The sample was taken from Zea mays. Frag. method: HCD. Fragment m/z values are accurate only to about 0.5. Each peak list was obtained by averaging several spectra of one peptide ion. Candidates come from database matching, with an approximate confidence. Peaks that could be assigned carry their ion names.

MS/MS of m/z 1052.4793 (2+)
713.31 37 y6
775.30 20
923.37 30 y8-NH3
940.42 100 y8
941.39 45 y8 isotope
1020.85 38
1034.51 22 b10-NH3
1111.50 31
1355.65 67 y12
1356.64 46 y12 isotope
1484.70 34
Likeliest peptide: GPTDSYQMNGIINETHNGR (0.60); other (0.40)